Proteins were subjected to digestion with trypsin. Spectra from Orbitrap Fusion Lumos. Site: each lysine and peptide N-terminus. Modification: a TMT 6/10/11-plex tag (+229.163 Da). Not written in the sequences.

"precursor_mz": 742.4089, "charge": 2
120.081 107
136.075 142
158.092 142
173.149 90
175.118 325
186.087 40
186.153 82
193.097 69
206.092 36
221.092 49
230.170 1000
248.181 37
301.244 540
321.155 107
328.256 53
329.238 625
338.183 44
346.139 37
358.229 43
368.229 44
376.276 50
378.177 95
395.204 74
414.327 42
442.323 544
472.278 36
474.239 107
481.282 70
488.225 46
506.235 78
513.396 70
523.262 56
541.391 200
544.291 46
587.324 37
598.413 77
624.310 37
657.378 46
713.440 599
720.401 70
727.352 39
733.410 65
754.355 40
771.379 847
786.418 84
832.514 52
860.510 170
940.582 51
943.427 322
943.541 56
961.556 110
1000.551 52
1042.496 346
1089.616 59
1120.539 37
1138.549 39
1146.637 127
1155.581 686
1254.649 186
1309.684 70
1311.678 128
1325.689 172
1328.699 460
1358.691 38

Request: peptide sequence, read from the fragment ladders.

With m/z 742.4089 and charge 2+, the precursor has a neutral mass of 1482.803 Da.

The y-ion series, read from the C-terminus, with a start of 19.018 (water plus a proton):
y1 175.118: +156.100 = R
y2 338.183: +163.065 = Y
y3 395.204: +57.021 = G
y4 523.262: +128.058 = Q
y5 624.310: +101.048 = T
y6 771.379: +147.069 = F
y8 943.427: +172.048 = perhaps D + G (order unknown)
y9 1042.496: +99.069 = V
y10 1155.581: +113.085 = L/I
Step from the last y ion to MH+: 328.23 = V with the terminal +229.16

b ladder, starting at 1.007 for a proton, read from the N-terminus:
b1 329.238: +328.231 = V with the terminal +229.16
b2 442.323: +113.085 = L/I
b3 541.391: +99.068 = V
b4 598.413: +57.022 = G
b5 713.440: +115.027 = D
b6 860.510: +147.070 = F
b7 961.556: +101.046 = T
b8 1089.616: +128.060 = Q
b9 1146.637: +57.021 = G
MH+ minus water minus the last b ion: 319.16 = perhaps R + Y (order unknown)

Match = VLVGDFTQGYR, mass (calc.) = 1482.803 Da. Telling L from I takes more than these masses.

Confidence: 99%
What each peak is:
m/z 175.12: y1
m/z 338.18: y2
m/z 395.20: y3
m/z 523.26: y4
m/z 624.31: y5
m/z 771.38: y6
m/z 943.43: y8
m/z 1042.50: y9
m/z 1155.58: y10
m/z 329.24: b1
m/z 442.32: b2
m/z 541.39: b3
m/z 598.41: b4
m/z 713.44: b5
m/z 860.51: b6
m/z 961.56: b7
m/z 1089.62: b8
m/z 1146.64: b9
m/z 158.09: y1-NH3
m/z 321.16: y2-NH3
m/z 378.18: y3-NH3
m/z 506.24: y4-NH3
m/z 754.36: y6-NH3
m/z 1138.55: y10-NH3
m/z 943.54: b7-H2O
m/z 301.24: a1
m/z 414.33: a2
m/z 513.40: a3
m/z 832.51: a6
m/z 733.41: prec-H2O++
m/z 186.09: int QG
m/z 193.10: int GY-CO
m/z 221.09: int GY
m/z 120.08: imm F
m/z 136.08: imm Y
m/z 230.17: whole tag